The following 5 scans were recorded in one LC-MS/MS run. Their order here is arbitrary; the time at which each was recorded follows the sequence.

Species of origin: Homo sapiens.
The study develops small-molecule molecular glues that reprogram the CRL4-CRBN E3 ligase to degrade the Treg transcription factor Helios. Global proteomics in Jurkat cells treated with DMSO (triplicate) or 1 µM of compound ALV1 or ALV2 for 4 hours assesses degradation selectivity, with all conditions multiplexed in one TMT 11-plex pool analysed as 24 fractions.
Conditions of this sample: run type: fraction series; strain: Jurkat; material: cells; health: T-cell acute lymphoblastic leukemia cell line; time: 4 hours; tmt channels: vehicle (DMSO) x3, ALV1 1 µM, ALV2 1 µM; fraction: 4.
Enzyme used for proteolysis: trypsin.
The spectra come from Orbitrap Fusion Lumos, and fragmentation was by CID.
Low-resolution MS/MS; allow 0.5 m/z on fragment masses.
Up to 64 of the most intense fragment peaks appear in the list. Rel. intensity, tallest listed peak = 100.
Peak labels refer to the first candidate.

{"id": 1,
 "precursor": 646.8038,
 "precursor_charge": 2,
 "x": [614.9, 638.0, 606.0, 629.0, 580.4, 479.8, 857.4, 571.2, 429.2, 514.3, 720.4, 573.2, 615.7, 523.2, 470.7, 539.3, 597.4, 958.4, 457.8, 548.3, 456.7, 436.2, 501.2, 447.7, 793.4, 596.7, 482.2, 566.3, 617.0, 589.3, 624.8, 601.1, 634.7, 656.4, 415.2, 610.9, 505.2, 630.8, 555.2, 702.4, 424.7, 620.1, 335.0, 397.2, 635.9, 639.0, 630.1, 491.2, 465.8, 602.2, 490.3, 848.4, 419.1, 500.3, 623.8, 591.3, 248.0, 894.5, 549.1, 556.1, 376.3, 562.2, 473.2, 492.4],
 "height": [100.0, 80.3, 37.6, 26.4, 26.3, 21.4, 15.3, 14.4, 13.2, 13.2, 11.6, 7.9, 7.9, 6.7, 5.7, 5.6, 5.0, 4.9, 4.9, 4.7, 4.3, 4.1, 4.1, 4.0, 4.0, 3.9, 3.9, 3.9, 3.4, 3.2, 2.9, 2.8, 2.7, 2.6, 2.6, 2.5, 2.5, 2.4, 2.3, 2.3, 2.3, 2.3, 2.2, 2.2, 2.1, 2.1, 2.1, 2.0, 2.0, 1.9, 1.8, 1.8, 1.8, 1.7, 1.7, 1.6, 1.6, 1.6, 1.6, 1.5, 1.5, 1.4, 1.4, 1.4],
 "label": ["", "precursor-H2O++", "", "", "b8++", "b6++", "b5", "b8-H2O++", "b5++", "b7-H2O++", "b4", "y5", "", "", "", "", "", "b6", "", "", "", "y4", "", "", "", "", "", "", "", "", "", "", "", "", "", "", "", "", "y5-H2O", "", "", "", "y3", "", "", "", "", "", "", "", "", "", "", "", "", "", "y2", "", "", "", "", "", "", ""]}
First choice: [TMT6plex]-M[Oxidation]ITEHTSND
Match confidence: 99%
Other contenders: none
Eluted at 11.4 min

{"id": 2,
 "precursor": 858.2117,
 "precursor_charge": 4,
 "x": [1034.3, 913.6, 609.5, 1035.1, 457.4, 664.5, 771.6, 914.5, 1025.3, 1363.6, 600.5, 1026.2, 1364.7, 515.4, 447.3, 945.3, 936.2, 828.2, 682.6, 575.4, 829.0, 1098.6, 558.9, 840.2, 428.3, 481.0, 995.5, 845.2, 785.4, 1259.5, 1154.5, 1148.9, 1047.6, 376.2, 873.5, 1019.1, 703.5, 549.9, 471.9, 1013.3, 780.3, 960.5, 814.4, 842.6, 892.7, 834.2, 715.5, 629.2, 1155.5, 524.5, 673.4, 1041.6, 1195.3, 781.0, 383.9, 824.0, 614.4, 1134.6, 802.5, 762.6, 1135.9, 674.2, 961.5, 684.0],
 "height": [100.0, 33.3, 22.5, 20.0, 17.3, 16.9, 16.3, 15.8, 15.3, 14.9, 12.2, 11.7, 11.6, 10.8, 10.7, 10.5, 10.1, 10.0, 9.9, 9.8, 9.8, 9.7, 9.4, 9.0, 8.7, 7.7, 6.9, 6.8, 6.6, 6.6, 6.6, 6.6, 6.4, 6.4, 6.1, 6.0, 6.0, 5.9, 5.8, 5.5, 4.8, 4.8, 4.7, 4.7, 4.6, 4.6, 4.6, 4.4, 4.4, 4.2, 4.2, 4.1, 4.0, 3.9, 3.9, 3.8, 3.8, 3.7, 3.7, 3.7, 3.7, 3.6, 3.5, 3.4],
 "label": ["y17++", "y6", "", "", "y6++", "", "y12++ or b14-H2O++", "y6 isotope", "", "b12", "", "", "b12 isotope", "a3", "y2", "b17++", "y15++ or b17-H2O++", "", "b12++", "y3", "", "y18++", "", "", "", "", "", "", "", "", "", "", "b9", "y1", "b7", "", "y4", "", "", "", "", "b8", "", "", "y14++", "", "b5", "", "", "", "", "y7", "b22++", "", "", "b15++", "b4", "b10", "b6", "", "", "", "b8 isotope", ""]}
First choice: [TMT6plex]-LVTATSASSSTQPVSQNPSTNTQPLQQAK[TMT6plex]
Match confidence: 99%
Other contenders: none
Eluted at 81.2 min

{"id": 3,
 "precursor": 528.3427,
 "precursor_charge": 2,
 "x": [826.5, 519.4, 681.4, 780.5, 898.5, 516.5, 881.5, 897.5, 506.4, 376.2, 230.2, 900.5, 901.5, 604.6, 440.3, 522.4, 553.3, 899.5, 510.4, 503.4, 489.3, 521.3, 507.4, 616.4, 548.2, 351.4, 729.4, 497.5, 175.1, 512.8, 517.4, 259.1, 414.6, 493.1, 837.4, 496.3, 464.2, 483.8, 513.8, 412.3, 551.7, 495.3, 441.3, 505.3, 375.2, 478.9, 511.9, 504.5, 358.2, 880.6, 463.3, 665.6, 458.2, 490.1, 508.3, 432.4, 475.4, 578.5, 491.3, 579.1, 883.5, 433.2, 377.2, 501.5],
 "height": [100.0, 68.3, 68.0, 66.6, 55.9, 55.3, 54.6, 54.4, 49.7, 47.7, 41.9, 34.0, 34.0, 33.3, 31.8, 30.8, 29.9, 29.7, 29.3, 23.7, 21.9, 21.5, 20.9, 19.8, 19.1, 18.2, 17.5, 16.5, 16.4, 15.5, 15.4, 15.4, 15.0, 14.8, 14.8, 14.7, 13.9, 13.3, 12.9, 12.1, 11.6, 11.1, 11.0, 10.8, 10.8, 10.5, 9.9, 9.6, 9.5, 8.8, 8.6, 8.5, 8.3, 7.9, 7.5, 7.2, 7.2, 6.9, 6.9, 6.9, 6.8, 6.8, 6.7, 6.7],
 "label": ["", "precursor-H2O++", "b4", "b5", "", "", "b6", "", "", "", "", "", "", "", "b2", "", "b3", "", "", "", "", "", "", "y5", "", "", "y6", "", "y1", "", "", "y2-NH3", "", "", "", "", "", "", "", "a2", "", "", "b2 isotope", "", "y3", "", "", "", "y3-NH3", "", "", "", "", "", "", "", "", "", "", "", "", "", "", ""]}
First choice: [TMT6plex]-PLLQVTR
Match confidence: 99%
Other contenders: none
Eluted at 58.8 min

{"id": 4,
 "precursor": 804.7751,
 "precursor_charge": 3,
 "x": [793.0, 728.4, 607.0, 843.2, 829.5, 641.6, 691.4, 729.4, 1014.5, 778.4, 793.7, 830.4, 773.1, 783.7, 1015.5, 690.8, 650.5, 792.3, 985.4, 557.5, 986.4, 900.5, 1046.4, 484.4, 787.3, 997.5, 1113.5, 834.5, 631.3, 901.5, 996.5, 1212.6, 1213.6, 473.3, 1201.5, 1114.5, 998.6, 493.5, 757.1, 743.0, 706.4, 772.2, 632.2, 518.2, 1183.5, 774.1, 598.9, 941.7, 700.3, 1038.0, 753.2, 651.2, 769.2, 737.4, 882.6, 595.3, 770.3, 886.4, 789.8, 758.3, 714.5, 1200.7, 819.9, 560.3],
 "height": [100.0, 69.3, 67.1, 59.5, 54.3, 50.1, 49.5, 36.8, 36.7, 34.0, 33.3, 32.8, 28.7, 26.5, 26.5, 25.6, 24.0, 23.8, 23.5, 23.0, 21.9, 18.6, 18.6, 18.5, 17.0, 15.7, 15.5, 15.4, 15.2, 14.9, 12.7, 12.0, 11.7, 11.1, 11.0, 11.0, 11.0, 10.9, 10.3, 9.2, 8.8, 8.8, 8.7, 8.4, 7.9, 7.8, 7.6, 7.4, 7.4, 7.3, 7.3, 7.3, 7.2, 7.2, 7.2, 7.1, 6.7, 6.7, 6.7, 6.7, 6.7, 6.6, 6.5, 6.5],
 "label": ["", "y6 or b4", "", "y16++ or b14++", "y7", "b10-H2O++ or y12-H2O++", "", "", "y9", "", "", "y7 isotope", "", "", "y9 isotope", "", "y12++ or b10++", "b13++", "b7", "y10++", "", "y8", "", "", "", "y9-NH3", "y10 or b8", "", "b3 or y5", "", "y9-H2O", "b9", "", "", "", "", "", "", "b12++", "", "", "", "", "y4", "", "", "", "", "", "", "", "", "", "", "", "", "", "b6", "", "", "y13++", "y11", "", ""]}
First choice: [TMT6plex]-TNWPASVQVSVNATPLTIER
Match confidence: 99%
Other contenders: none
Eluted at 161.9 min

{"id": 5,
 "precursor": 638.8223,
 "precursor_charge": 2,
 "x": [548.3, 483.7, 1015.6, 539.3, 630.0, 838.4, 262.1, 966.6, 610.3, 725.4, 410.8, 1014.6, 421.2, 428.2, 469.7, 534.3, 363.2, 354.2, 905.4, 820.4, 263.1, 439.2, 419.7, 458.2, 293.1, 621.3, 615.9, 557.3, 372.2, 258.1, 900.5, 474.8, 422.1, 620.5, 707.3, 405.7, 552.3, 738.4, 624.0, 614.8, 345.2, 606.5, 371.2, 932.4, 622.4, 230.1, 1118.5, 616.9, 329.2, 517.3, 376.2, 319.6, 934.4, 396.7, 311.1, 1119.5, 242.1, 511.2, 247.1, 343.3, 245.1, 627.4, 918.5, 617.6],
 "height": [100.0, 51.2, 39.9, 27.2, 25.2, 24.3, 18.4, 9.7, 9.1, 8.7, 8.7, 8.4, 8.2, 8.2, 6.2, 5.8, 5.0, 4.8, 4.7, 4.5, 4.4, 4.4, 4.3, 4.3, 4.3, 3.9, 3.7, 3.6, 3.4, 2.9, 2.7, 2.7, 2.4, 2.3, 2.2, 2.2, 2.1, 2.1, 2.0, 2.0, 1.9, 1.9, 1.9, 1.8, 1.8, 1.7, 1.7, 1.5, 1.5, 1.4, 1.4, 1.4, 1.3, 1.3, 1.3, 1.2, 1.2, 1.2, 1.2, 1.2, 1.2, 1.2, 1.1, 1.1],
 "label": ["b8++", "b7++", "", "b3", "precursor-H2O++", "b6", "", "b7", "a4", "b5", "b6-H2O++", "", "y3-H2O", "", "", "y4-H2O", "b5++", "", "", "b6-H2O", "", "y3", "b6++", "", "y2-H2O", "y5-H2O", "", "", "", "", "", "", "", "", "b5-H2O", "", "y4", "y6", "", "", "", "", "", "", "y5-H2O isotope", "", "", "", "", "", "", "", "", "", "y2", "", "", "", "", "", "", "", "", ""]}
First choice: [TMT6plex]-DGHVSLQEY
Match confidence: 99%
Other contenders: none
Eluted at 34.9 min